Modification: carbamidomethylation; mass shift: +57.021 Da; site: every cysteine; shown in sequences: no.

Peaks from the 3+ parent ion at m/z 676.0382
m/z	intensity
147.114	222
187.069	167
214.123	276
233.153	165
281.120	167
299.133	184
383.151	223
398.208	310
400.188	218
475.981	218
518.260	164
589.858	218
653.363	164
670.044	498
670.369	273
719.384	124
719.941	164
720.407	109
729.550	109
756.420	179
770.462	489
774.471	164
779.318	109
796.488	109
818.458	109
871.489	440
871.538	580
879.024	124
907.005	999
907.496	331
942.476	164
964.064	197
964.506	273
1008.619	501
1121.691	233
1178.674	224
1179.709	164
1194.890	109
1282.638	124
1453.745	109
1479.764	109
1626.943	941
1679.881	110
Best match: VNGESTFIGIHPSNVILTK [90%]
Modifications: none
Calculated mass: 2025.0895 Da
Precursor error: +1.6 ppm
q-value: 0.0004
Order not shown by the fragments: V1-N2, G3-E4, F7-I8, I10-H11, S13-N14, V15-T18
Interpreted peaks: y17++ = 907.005; y15 = 1626.943; y8 = 871.538; parent-H2O+++ = 670.044; y14++ = 770.462; internal PSNV = 398.208; b2 = 214.123; parent-NH3+++ = 670.369; y10 = 1121.691; b4-NH3 = 383.151; y1 = 147.114; b4 = 400.188; y11++ = 589.858; y13++ = 719.941; y7 = 774.471; b14 = 1453.745

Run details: Cleaved with trypsin.